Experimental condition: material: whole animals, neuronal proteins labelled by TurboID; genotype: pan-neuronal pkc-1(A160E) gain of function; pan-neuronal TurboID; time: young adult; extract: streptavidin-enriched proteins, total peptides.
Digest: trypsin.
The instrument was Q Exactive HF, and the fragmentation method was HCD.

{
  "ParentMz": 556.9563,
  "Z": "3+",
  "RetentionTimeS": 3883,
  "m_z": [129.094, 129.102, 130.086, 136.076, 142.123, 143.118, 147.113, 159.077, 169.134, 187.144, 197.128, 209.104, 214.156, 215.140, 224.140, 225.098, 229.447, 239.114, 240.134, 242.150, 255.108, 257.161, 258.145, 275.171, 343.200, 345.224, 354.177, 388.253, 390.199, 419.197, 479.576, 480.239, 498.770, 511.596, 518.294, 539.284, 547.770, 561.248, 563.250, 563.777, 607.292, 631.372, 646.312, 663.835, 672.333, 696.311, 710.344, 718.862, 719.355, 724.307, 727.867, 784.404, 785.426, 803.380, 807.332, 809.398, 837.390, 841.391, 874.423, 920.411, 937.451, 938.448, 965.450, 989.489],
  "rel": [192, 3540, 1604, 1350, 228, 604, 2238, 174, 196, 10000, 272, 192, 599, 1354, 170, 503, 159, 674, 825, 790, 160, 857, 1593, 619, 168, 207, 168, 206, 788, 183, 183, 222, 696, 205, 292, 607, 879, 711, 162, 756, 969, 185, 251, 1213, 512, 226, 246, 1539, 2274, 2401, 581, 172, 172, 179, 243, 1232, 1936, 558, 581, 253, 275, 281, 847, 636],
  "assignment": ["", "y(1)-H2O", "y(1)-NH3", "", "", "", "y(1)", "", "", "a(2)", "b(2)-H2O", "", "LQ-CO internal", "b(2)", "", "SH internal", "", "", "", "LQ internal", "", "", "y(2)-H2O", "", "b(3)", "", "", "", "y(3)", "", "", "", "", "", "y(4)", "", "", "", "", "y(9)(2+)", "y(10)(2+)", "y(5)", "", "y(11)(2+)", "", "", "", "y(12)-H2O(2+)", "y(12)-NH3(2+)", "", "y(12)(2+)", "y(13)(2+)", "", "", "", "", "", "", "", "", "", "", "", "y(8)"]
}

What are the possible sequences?
1. TLQLSHDENLKNEK (confidence 0.99)

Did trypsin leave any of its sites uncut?
1 skipped, after K11.

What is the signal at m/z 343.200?
That peak, m/z 343.200, is b(3): the first 3 residues (TLQ), charge 1+.